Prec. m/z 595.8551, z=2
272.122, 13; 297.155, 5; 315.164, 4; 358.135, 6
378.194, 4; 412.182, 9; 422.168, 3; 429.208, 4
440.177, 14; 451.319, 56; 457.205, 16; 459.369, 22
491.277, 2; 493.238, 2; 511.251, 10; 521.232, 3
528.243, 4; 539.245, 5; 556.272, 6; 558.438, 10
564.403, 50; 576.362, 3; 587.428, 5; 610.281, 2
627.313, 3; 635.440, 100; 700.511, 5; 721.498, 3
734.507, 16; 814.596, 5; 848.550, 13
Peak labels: 451.319: y1; 564.403: y2; 635.440: y3; 734.507: y4; 848.550: y5; 272.122: b3; 457.205: b5; 556.272: b6; 627.313: b7; 440.177: b5-NH3; 539.245: b6-NH3; 610.281: b7-NH3; 429.208: a5; 358.135: int. DGAN
Assignment: VDGANVALK[+304.2071] (0.99)
Monoisotopic mass: 1189.6991 Da | Precursor error: -2.9 ppm | Intensity explained: 76% | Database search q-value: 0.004 | Protein: Protein transport protein Sec31A (SEC31A, O94979) | Location: 511-519 | Species: Homo sapiens | Measured neutral mass: 1189.696 Da | Order not fixed by the main ion series: V1-G3

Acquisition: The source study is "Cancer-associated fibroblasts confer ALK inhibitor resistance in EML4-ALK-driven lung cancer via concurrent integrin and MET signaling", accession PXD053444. The sample is from Homo sapiens. Enzyme: trypsin. The instrument was Q Exactive.